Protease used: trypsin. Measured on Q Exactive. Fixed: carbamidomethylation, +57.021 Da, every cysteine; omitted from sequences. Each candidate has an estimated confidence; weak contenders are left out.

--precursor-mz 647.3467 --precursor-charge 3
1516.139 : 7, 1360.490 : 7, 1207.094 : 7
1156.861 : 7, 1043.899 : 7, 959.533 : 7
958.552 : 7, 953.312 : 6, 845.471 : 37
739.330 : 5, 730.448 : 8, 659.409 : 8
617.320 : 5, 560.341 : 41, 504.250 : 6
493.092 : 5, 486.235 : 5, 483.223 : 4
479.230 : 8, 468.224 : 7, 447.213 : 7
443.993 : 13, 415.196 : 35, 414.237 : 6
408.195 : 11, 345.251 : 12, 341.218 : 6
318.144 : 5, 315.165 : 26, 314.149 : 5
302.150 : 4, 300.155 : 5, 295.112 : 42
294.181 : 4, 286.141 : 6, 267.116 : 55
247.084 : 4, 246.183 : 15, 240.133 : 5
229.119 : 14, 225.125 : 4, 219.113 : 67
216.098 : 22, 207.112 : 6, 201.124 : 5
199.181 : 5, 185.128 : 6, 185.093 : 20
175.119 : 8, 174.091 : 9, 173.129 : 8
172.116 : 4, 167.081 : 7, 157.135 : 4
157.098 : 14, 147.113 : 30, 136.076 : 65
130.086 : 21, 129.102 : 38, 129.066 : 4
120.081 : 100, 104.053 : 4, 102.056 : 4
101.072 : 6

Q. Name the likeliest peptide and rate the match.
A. {"YMIAPSFTALDAVSQVVK": "99%"}

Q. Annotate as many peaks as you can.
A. 120.081 -> immonium F; 136.076 -> immonium Y; 267.116 -> a2; 295.112 -> b2; 560.341 -> y5; 129.102 -> y1-H2O; 845.471 -> y8; 147.113 -> y1; 315.165 -> internal VSQ; 216.098 -> internal SQ; 130.086 -> y1-NH3; 185.093 -> internal PS; 246.183 -> y2; 229.119 -> internal LD; 157.098 -> internal PS-CO; 345.251 -> y3; 408.195 -> b3; 479.230 -> b4; 730.448 -> y7; 173.129 -> y3^2; 659.409 -> y6; 958.552 -> y9; 167.081 -> internal PS-H2O; 286.141 -> internal DAV; 101.072 -> immonium Q; 414.237 -> y8-H2O^2; 185.128 -> internal IA; 300.155 -> internal ALD; 201.124 -> internal LD-CO; 104.053 -> immonium M; 157.135 -> internal IA-CO

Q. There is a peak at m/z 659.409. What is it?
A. m/z 659.409 is labelled y6, which refers to the last 6 residues (VSQVVK), charge 1+.